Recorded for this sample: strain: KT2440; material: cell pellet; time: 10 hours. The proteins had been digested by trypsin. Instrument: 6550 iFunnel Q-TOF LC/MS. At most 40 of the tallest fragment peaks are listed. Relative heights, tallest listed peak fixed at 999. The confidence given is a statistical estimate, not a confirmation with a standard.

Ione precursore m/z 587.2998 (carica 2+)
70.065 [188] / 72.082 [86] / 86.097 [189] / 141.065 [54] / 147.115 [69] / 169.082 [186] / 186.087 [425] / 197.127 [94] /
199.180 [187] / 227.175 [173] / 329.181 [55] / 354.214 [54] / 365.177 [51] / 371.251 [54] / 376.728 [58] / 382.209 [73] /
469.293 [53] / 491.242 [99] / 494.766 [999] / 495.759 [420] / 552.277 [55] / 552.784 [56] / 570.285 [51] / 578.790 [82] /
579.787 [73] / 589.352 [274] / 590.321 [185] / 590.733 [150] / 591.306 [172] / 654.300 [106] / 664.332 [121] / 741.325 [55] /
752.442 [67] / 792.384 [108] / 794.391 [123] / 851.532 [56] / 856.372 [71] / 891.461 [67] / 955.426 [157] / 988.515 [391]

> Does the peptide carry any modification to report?
None.

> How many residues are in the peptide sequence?
A total of 11 residues.

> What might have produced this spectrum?
ANPVQTVMGEK
Est. probability: 0.90

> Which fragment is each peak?
494.766 (y9++), 186.087 (b2), 988.515 (y9), 70.065 (immonium P), 664.332 (y6), 792.384 (y7), 197.127 (internal-PV), 72.082 (immonium V), 578.790 (p-NH3++), 382.209 (b4), 147.115 (y1), 891.461 (y8), 329.181 (internal-VQT), 354.214 (a4), 365.177 (b4-NH3)

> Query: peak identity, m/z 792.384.
m/z 792.384 is due to y7, that is, the last 7 residues (QTVMGEK), charge 1+.

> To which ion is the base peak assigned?
You are looking at y9++ at m/z 494.766, which corresponds to the last 9 residues (PVQTVMGEK), charge 2+.

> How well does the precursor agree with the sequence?
The m/z calculates to 587.3003, so the error is -0.8 ppm.

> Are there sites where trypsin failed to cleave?
Missed sites: 0.